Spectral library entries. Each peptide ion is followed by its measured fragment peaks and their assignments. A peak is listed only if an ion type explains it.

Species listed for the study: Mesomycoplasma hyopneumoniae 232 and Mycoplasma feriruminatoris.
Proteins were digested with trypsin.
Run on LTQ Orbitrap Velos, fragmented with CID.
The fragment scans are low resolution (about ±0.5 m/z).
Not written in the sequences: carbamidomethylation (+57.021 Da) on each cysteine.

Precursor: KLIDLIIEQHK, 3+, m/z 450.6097
mz 327.77; abundance 50; ann y5++ / mz 384.27; abundance 17; ann y6++ / mz 407.94; abundance 9; ann y10+++ / mz 412.09; abundance 9; ann y3 / mz 470.31; abundance 7; ann b4 / mz 498.42; abundance 10; ann y8++
mz 523.24; abundance 16; ann y4-H2O / mz 541.26; abundance 52; ann y4 / mz 542.34; abundance 15; ann y4 M+1 / mz 554.90; abundance 51; ann y9++ / mz 566.35; abundance 30; ann b5-NH3 / mz 567.38; abundance 14; ann b5-NH3 M+1
mz 583.39; abundance 47; ann b5 / mz 584.46; abundance 15; ann b5 M+1 / mz 602.40; abundance 12; ann b10++ or y10-H2O++ / mz 611.48; abundance 100; ann y10++ / mz 636.36; abundance 7; ann y5-H2O / mz 654.35; abundance 84; ann y5
mz 655.34; abundance 30; ann y5 M+1 / mz 696.46; abundance 34; ann b6 / mz 697.48; abundance 9; ann b6 M+1 / mz 767.44; abundance 6; ann y6
How sure: 99%

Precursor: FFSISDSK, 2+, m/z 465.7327
mz 234.10; abundance 8; ann y2 / mz 267.10; abundance 41; ann a2 / mz 295.07; abundance 32; ann b2 / mz 364.08; abundance 4; ann b3-H2O / mz 382.19; abundance 5; ann b3 / mz 436.24; abundance 12; ann y4
mz 437.20; abundance 4; ann y4 M+1 / mz 477.20; abundance 3; ann b4-H2O / mz 549.30; abundance 8; ann y5 / mz 618.28; abundance 15; ann y6-H2O / mz 636.28; abundance 100; ann y6 / mz 637.27; abundance 14; ann y6 M+1
mz 679.28; abundance 8; ann b6-H2O / mz 697.29; abundance 4; ann b6 / mz 783.37; abundance 7; ann y7
How sure: 99%

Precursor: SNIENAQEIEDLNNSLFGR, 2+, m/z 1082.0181
mz 379.21; abundance 8; ann y3 / mz 579.29; abundance 10; ann y5 / mz 612.30; abundance 6; ann b6-NH3 / mz 629.30; abundance 5; ann b6 / mz 693.42; abundance 16; ann y6 / mz 790.50; abundance 6; ann y7-NH3
mz 807.43; abundance 47; ann y7 / mz 869.46; abundance 12; ann b8-NH3 / mz 886.53; abundance 7; ann b8 / mz 920.56; abundance 24; ann y8 / mz 982.56; abundance 14; ann b9-NH3 / mz 999.51; abundance 12; ann b9
mz 1035.58; abundance 59; ann y9 / mz 1111.55; abundance 6; ann b10-NH3 / mz 1128.64; abundance 8; ann b10 / mz 1147.58; abundance 8; ann y10-NH3 / mz 1164.63; abundance 100; ann y10 / mz 1165.64; abundance 9; ann y10 M+1
mz 1243.60; abundance 6; ann b11 / mz 1277.69; abundance 54; ann y11 / mz 1278.73; abundance 6; ann y11 M+1 / mz 1339.76; abundance 8; ann b12-NH3 / mz 1356.73; abundance 14; ann b12 / mz 1388.81; abundance 10; ann y12-H2O
mz 1406.77; abundance 42; ann y12 / mz 1407.76; abundance 8; ann y12 M+1 / mz 1470.77; abundance 6; ann b13 / mz 1517.85; abundance 9; ann y13-NH3 / mz 1534.84; abundance 26; ann y13 / mz 1584.84; abundance 6; ann b14
mz 1605.96; abundance 12; ann y14 / mz 1719.99; abundance 13; ann y15 / mz 1785.07; abundance 6; ann b16 / mz 1848.94; abundance 5; ann y16 / mz 1931.98; abundance 10; ann b17
How sure: 99%

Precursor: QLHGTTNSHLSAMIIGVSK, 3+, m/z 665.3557
mz 503.44; abundance 16; ann y5 / mz 536.59; abundance 35; ann b10-H2O++ / mz 578.46; abundance 10; ann y11++ / mz 585.28; abundance 81; ann y17+++ / mz 616.48; abundance 19; ann y6 / mz 747.51; abundance 20; ann y7
mz 799.69; abundance 14; ann y16-H2O++ / mz 808.70; abundance 64; ann y16++ / mz 818.59; abundance 20; ann y8 / mz 822.67; abundance 27; ann b16-H2O++ / mz 877.25; abundance 100; ann y17++ / mz 905.57; abundance 73; ann y9
mz 906.60; abundance 45; ann y9 M+1 / mz 1018.69; abundance 30; ann y10 / mz 1019.66; abundance 15; ann y10 M+1
How sure: 99%

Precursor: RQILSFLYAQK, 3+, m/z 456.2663
mz 255.23; abundance 9; ann y4++ / mz 256.24; abundance 10; ann b4++ / mz 299.78; abundance 11; ann b5++ / mz 311.68; abundance 18; ann y5++ / mz 346.18; abundance 23; ann y3 / mz 364.28; abundance 27; ann b6-H2O++
mz 373.26; abundance 10; ann b6++ / mz 385.17; abundance 18; ann y6++ / mz 398.25; abundance 37; ann b3 / mz 428.61; abundance 20; ann y7++ / mz 429.64; abundance 32; ann b7++ / mz 502.45; abundance 7; ann b8-H2O++
mz 509.29; abundance 100; ann y4 / mz 510.28; abundance 15; ann y4 M+1 / mz 511.40; abundance 37; ann b8++ or b4 / mz 547.11; abundance 16; ann b9++ / mz 598.39; abundance 20; ann b5 / mz 611.06; abundance 7; ann b10++
mz 622.34; abundance 38; ann y5 / mz 623.33; abundance 7; ann y5 M+1 / mz 745.46; abundance 39; ann b6 / mz 746.42; abundance 10; ann b6 M+1 / mz 769.49; abundance 10; ann y6 / mz 856.45; abundance 21; ann y7
mz 858.61; abundance 8; ann b7
How sure: 99%

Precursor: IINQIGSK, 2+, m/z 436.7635
mz 199.12; abundance 27; ann a2 / mz 227.13; abundance 14; ann b2 / mz 234.19; abundance 2; ann y2 / mz 291.15; abundance 5; ann y3 / mz 341.22; abundance 3; ann b3 / mz 380.30; abundance 2; ann y7++
mz 404.27; abundance 4; ann y4 / mz 469.32; abundance 2; ann b4 / mz 532.33; abundance 5; ann y5 / mz 533.33; abundance 1; ann y5 M+1 / mz 582.40; abundance 2; ann b5 / mz 629.34; abundance 2; ann y6-NH3
mz 639.45; abundance 2; ann b6 / mz 646.36; abundance 100; ann y6 / mz 647.34; abundance 20; ann y6 M+1 / mz 726.40; abundance 1; ann b7 / mz 759.42; abundance 9; ann y7 / mz 760.51; abundance 2; ann y7 M+1
How sure: 99%